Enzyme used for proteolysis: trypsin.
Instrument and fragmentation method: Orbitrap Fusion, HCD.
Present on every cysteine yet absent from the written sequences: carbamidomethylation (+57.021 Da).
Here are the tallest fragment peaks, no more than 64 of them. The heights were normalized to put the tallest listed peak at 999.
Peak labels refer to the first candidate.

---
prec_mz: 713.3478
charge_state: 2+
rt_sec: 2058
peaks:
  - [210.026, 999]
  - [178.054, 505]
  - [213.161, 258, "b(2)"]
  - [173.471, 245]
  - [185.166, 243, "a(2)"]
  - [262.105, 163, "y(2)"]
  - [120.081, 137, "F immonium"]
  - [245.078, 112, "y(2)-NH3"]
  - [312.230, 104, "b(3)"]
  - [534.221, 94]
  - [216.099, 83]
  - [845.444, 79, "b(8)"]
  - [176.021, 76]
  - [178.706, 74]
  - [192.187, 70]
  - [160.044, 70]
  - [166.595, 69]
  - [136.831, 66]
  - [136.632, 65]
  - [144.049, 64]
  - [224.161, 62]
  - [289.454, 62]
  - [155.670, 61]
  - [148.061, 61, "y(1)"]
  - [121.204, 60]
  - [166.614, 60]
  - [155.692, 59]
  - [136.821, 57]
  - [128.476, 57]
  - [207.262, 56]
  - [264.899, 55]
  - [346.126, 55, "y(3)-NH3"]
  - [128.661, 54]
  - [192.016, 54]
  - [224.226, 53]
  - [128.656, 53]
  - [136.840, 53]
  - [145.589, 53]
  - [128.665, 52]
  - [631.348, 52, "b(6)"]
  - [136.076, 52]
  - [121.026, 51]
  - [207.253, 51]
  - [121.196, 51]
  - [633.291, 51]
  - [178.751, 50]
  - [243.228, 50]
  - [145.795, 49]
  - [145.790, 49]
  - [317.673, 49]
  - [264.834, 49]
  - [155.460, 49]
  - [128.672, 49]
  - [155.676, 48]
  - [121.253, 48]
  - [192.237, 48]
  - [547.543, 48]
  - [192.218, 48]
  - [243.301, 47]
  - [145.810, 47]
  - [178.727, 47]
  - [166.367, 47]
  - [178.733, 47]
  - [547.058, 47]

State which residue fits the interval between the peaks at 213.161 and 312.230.
The separation is 99.069, consistent with valine (V) at residue mass 99.068.

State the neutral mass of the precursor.
In daltons, 1424.681, from (m/z − 1.00728) × 2.

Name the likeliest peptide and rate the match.
LVVFGDVDFATNE, probability 99%

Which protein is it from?
Uncharacterized protein (kuste3558, Q1Q2S9, Kuenenia stuttgartiensis), residues 485 to 497; the same sequence is also encoded elsewhere (other genes: 2).

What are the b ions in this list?
b2, b3, b6 and b8.

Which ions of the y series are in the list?
y1 and y2.

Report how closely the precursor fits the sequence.
The deviation from the calculated m/z of 713.3485 is -0.9 ppm.